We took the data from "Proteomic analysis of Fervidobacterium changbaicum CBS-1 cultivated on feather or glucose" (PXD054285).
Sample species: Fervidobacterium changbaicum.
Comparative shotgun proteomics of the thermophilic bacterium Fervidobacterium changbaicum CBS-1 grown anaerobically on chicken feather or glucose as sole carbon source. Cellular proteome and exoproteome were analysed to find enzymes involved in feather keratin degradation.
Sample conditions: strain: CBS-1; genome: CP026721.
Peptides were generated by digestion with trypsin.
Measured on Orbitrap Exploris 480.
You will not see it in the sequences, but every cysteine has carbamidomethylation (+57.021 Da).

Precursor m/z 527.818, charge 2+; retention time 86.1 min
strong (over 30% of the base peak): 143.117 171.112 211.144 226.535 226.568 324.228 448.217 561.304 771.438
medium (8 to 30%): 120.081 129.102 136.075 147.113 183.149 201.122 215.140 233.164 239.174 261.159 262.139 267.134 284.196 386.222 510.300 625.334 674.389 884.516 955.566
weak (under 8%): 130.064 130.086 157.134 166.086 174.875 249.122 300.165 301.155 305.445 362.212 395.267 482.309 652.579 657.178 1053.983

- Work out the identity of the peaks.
  y1-H2O+ (129.102), y1-NH3+ (130.086), a2+ (143.117), y1+ (147.113), b2+ (171.112), internal-LP-CO (183.149), internal-LP (211.144), y2+ (262.139), b3+ (284.196), internal-LPL (324.228), y6++ (386.222), internal-ALPL (395.267), y3+ (448.217), y4+ (561.304), internal-PLIWD (625.334), y5+ (674.389), y6+ (771.438), y7+ (884.516), y8+ (955.566)

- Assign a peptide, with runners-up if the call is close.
  VALPLIWDK (prob. 0.99)

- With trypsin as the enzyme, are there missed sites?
  No.

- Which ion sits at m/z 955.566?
  The peak at m/z 955.566 belongs to y8+, i.e. the last 8 residues (ALPLIWDK), charge 1+.